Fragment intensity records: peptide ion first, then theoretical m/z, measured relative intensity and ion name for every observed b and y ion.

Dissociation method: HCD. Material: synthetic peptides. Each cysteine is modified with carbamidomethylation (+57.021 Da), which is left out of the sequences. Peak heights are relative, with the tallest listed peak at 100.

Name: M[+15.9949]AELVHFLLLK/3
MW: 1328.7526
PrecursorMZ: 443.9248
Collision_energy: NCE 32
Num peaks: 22
147.113 100 y1
219.080 15 b2
260.197 52 y2
317.220 3 y5(2+)
348.122 7 b3
349.171 8 b6(2+)
373.281 28 y3
385.750 65 y6(2+)
435.284 25 y7(2+)
461.206 2 b4
486.365 31 y4
491.826 12 y8(2+)
556.347 6 y9(2+)
560.275 12 b5
591.866 8 y10(2+)
633.433 49 y5
697.334 6 b6
770.492 32 y6
844.402 3 b7
869.561 8 y7
957.486 3 b8
982.645 3 y8

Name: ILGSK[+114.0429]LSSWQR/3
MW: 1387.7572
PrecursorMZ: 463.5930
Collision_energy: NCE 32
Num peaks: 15
175.119 16 y1
227.175 14 b2
303.178 12 y2
489.257 17 y3
509.775 11 y7(2+)
553.291 11 y8(2+)
576.289 35 y4
581.802 9 y9(2+)
613.367 6 b5
638.344 8 y10(2+)
663.321 100 y5
776.405 68 y6
1018.543 4 y7
1105.575 2 y8
1162.596 2 y9

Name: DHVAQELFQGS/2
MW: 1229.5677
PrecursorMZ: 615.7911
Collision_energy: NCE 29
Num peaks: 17
106.050 12 y1
163.071 15 y2
253.093 19 b2
276.132 36 b5(2+)
291.130 21 y3
340.654 9 b6(2+)
352.162 25 b3
397.196 16 b7(2+)
423.199 14 b4
438.198 8 y4
470.730 6 b8(2+)
551.257 17 b5
563.270 10 b10(2+)
680.300 73 b6
793.384 100 b7
940.452 35 b8
1068.511 8 b9

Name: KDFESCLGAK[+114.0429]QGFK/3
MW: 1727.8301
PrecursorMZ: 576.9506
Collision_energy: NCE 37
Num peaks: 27
147.113 35 y1
240.134 2 y4(2+)
244.129 14 b2
260.624 2 b4(2+)
294.181 13 y2
304.140 3 b5(2+)
351.203 40 y3
361.203 2 y5(2+)
391.198 31 b3
396.722 12 y6(2+)
425.233 5 y7(2+)
469.208 2 b8(2+)
479.261 43 y4
481.775 2 y8(2+)
520.240 32 b4
607.272 30 b5
625.795 1 b10(2+)
721.399 40 y5
767.303 46 b6
792.436 39 y6
849.458 100 y7
880.387 5 b7
937.408 6 b8
962.542 17 y8
1008.445 7 b9
1122.572 3 y9
1209.604 6 y10

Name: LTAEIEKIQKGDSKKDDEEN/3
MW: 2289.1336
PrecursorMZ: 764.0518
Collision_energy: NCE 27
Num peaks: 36
133.061 14 y1
215.139 38 b2
262.103 3 y2
286.176 1 b3
391.146 1 y3
415.219 18 b4
482.715 4 y8(2+)
528.303 4 b5
568.739 7 y10(2+)
577.843 1 b10(2+)
606.353 3 b11(2+)
632.786 6 y11(2+)
657.345 3 b6
663.867 10 b12(2+)
696.815 3 y12(2+)
707.383 3 b13(2+)
753.358 8 y13(2+)
771.430 4 b14(2+)
785.440 3 b7
817.405 15 y14(2+)
835.478 4 b15(2+)
881.926 38 y15(2+)
892.991 4 b16(2+)
898.524 6 b8
938.468 35 y16(2+)
950.505 7 b17(2+)
964.422 8 y8
1002.990 32 y17(2+)
1015.026 10 b18(2+)
1026.583 4 b9
1038.508 100 y18(2+)
1079.547 17 b19(2+)
1089.032 29 y19(2+)
1136.470 10 y10
1154.678 1 b10
1264.565 4 y11

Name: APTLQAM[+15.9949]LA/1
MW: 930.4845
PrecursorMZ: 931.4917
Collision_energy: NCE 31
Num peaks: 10
169.097 20 b2
270.145 48 b3
350.174 22 y3
383.229 45 b4
511.287 100 b5
549.270 13 y5
582.325 81 b6
662.354 12 y6
729.360 52 b7
842.444 28 b8

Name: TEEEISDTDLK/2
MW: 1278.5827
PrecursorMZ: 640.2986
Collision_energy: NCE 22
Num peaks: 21
147.113 6 y1
231.098 100 b2
260.197 10 y2
360.140 27 b3
375.224 3 y3
396.211 3 y7(2+)
476.271 8 y4
489.183 35 b4
525.253 11 y9(2+)
589.775 4 y10(2+)
591.298 13 y5
602.267 21 b5
678.330 79 y6
689.299 3 b6
791.415 35 y7
804.326 2 b7
920.457 29 y8
1020.400 4 b9
1049.500 81 y9
1133.484 2 b10
1178.542 2 y10

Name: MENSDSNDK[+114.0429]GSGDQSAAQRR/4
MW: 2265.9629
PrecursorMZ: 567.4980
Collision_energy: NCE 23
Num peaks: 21
261.090 25 b2
375.133 3 b3
408.725 3 y7(2+)
458.899 13 y12(3+)
462.165 2 b4
494.750 5 y9(2+)
497.242 8 y13(3+)
535.256 3 y14(3+)
538.266 4 y10(2+)
564.267 18 y15(3+)
566.776 52 y11(2+)
577.192 5 b5
602.609 5 y16(3+)
631.620 20 y17(3+)
669.634 100 y18(3+)
687.845 5 y12(2+)
712.648 40 y19(3+)
778.267 2 b7
845.896 3 y15(2+)
893.294 3 b8
903.410 4 y16(2+)